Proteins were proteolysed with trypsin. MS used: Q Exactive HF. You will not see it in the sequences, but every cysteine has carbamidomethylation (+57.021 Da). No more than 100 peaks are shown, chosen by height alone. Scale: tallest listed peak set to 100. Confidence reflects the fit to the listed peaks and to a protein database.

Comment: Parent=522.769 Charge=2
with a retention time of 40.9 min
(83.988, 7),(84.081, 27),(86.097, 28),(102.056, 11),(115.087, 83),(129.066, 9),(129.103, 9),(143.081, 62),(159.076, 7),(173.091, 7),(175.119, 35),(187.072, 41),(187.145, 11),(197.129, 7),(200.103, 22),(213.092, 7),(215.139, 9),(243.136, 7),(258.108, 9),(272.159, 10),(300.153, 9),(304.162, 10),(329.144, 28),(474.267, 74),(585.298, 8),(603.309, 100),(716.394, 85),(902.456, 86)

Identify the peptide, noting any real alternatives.
AAGEIEGLER 0.99

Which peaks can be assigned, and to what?
86.097 Imm-L/I
102.056 Imm-E
115.087 a(2)
129.066 int(AG)
143.081 b(2)
159.076 int(GE-CO)
175.119 y(1)
187.072 int(GE)
200.103 b(3)
215.139 int(EI-CO)
243.136 int(EI)
258.108 int(AGE)
300.153 int(GEI)
304.162 y(2)
329.144 b(4)
474.267 y(4)
585.298 y(5)-H2O
603.309 y(5)
716.394 y(6)
902.456 y(8)

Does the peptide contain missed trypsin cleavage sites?
No site was missed.

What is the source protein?
tRNA-2-methylthio-N(6)-dimethylallyladenosine synthase (miaB, A0A4Y3QHP4, Microbacterium testaceum), residues 264 to 273 (other genes whose proteins hold it: 1).

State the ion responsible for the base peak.
The ion at m/z 603.309 is y(5), corresponding to the last 5 residues (EGLER), charge 1+.